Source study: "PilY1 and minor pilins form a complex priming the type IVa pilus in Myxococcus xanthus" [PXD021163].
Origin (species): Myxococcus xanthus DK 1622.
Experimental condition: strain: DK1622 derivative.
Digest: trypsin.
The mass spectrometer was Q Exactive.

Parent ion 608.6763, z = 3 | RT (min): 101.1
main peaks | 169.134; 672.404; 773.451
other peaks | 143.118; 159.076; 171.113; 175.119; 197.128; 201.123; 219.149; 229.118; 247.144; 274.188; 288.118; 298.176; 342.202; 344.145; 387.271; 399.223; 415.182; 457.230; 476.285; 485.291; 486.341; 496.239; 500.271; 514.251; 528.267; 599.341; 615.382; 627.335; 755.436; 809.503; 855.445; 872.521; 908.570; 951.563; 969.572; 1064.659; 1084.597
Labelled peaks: y1 +R (175.12); y2 +V (274.19); y3 +L (387.27); y4 +V (486.34); y5 +E (615.38); y6 +G (672.40); y7 +T (773.45); y8 +V (872.52); y9 +P (969.57); y9++ (485.29); y10 +D (1084.60); y11++ +L (599.34); b2 +VA (171.11); b4 +LD (399.22); b5 +D (514.25); b6 +I (627.34); b8 +LD (855.45); y7-H2O (755.44); y9-H2O (951.56); y9-H2O++ (476.29); b5-H2O (496.24); a2 (143.12); internal TG (159.08); internal PV-CO (169.13); internal PV (197.13); internal VT (201.12); internal LD (229.12); internal TGE (288.12); internal PVT (298.18); internal DIL (342.20); internal LDD (344.15); internal ALDD (415.18); internal LDDI (457.23)
Peptide call: VALDDILDPVTGEVLVR
Assignment confidence: 99%
Modified residues: none
Bond coverage: 14 of 16
From protein: DNA-directed RNA polymerase subunit beta' (rpoC, Q1D7U2)
Residues: 834-850
Organism: Myxococcus xanthus
Stretches of unproven order: V1-A2, L3-D4